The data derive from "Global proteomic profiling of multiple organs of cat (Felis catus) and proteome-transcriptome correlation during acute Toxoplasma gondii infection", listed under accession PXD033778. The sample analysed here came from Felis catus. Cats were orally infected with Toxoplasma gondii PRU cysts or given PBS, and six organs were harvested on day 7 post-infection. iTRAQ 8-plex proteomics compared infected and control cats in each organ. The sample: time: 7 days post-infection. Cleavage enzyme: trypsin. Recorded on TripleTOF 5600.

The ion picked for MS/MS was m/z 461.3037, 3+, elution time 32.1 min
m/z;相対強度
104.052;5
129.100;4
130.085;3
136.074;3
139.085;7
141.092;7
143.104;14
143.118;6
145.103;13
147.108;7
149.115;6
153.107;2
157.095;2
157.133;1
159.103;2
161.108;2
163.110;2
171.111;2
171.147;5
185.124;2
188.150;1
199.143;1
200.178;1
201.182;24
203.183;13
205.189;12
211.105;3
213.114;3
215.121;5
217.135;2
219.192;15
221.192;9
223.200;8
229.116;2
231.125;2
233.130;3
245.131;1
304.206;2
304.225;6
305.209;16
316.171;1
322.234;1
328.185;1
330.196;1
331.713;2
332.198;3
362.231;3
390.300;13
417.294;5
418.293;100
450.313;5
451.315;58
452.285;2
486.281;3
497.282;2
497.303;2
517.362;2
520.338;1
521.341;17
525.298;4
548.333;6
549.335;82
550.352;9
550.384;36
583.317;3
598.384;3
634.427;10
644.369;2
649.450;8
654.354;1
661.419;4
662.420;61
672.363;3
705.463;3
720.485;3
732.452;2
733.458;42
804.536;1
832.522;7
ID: [iTRAQ8plex]-LMLAVVK[iTRAQ8plex], probability 99%
Mods: an iTRAQ 8-plex tag on the N-terminus and an iTRAQ 8-plex tag on K7; Calculated mass: 1380.8988 Da; Cleavages seen: 6 of 6; Source protein: Annexin (ANXA6, A0ABI7Y8N5); Residues: 308-314; Taxon: Felis catus; Precursor neutral mass: 1380.889 Da
Annotated peaks: y1 = 451.315; y2 = 550.384; y3 = 649.450; y4 = 720.485; y5^2+ = 417.294; b1 = 418.293; b2 = 549.335; b3 = 662.420; b4 = 733.458; b5 = 832.522; a1 = 390.300; a2 = 521.341; a3 = 634.427; a4 = 705.463; int AV-CO = 143.118; int AV = 171.111; int VV-CO = 171.147; int VV = 199.143; int ML-CO = 217.135; int ML = 245.131; imm. M = 104.052; whole tag = 305.209